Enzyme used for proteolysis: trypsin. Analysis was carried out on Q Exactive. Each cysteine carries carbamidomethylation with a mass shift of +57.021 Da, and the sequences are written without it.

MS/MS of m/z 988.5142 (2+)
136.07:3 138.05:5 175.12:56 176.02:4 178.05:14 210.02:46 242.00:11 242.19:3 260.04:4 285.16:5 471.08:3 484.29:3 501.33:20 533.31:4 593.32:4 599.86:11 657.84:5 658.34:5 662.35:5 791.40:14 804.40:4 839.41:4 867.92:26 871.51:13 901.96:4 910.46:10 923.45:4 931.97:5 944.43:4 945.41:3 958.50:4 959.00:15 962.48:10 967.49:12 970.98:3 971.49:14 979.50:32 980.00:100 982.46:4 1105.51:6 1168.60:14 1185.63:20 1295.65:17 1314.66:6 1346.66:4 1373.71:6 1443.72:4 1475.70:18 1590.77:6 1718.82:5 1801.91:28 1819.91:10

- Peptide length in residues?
  It has 17 residues.

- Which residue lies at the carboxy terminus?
  It is arginine (R).

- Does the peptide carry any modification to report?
  No modifications to list.

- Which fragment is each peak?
  y1 (175.12), y4 (501.33), y7 (871.51), y10 (1185.63), y10++ (593.32), y11 (1314.66), y11++ (657.84), y12 (1443.72), y14++ (839.41), y15++ (867.92), y16++ (931.97), b2 (242.19), b5 (533.31), b6 (662.35), b7 (791.40), b10 (1105.51), b12 (1346.66), b13 (1475.70), b16 (1801.91), y4-NH3 (484.29), y10-NH3 (1168.60), y16-NH3++ (923.45), p-H2O++ (979.50), p-NH3++ (980.00), imm. Y (136.07), y11++ isotope (658.34)

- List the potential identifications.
  LKGAYEEGQEQLEAVRR
Estimated confidence: 99%

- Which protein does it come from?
  Myosin heavy chain, muscle (Mhc, P05661), residues 1483 to 1499; it is shared, with other genes numbering 1.